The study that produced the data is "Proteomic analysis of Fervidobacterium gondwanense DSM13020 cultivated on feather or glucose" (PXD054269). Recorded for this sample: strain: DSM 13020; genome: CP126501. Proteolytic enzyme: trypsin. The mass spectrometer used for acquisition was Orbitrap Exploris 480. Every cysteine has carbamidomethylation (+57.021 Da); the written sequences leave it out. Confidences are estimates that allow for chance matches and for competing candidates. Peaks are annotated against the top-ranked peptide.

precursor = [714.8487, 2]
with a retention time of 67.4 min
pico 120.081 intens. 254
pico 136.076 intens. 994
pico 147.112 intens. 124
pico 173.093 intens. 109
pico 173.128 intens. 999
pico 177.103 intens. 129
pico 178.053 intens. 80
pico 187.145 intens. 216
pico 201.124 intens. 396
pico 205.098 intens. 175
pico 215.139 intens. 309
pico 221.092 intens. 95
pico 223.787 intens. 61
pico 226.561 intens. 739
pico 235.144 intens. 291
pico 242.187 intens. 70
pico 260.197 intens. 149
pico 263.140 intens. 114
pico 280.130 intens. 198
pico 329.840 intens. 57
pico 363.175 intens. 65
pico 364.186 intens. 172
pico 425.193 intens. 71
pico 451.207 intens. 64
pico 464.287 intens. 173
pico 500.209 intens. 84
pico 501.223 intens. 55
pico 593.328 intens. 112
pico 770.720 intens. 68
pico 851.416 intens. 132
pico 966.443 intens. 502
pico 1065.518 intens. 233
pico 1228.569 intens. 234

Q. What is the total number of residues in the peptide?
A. Number of residues: 12.

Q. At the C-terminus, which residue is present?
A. Lysine [K].

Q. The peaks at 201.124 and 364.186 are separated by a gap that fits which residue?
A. The gap is 163.062, which matches tyrosine (Y), residue mass 163.063.

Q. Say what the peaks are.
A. 147.112 y1 +K, 260.197 y2 +L, 464.287 y4 +GF, 593.328 y5 +E, 851.416 y7 +EE, 966.443 y8 +D, 1065.518 y9 +V, 1228.569 y10 +Y, 201.124 b2 +SI, 364.186 b3 +Y, 242.187 y2-H2O, 173.128 a2, 177.103 GF-CO internal, 205.098 GF internal, 235.144 YV-CO internal, 263.140 YV internal, 120.081 Imm-F, 136.076 Imm-Y

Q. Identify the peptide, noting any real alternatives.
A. SIYVDEEEGFLK
Certainty: 0.99
Other possibilities: none in contention

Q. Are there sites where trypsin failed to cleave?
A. It has none.

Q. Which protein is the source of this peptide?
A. Pyruvate, phosphate dikinase (SAMN02745226_00613, A0A1M7S7Q3), residues 478 to 489.